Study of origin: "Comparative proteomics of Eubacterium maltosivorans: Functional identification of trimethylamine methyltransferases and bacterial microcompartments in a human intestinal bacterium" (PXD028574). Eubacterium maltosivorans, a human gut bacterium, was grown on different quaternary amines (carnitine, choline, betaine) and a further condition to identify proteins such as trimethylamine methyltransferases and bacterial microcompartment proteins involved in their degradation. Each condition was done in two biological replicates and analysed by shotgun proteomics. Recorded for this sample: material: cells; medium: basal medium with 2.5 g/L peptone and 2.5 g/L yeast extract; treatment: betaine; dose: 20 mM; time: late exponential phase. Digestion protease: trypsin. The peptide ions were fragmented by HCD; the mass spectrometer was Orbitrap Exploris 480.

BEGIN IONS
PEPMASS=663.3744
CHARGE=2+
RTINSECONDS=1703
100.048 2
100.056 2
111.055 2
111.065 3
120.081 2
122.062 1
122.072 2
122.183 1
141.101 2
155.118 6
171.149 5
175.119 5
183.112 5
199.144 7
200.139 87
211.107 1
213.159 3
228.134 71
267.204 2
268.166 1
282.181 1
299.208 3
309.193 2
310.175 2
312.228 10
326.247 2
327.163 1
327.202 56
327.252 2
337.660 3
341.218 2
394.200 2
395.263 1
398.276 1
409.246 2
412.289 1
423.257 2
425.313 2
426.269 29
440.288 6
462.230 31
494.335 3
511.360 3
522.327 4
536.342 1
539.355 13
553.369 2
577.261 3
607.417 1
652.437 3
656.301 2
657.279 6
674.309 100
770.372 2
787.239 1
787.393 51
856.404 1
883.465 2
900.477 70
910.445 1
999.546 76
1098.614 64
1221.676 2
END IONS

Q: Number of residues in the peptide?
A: Number of residues: 12.

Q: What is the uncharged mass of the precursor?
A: 1324.734 Da, from (m/z − 1.00728) × 2.

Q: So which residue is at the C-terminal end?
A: Arginine (R).

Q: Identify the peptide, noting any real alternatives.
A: NIVVLLPDTGER
Assignment confidence: 99%

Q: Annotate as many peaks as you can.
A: 171.149 -> internal VV-28 | 175.119 -> y1 | 199.144 -> internal VV | 200.139 -> a2 | 211.107 -> b2-17 | 213.159 -> internal IV | 228.134 -> b2 | 299.208 -> a3 | 309.193 -> b3-18 | 310.175 -> b3-17 | 312.228 -> internal IVV | 327.202 -> b3 | 337.660 -> y6^2 | 394.200 -> y7^2 | 398.276 -> a4 | 409.246 -> b4-17 | 425.313 -> internal IVVL | 426.269 -> b4 | 462.230 -> y4 | 511.360 -> a5 | 522.327 -> b5-17 | 539.355 -> b5 | 577.261 -> y5 | 652.437 -> b6 | 656.301 -> y6-18 | 657.279 -> y6-17 | 674.309 -> y6 | 770.372 -> y7-17 | 787.393 -> y7 | 900.477 -> y8 | 999.546 -> y9 | 1098.614 -> y10

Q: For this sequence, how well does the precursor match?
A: Taking 663.3748 as the calculated m/z, the error equals -0.6 ppm.

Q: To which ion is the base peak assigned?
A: At m/z 674.309: y6, corresponding to the last 6 residues (PDTGER), charge 1+.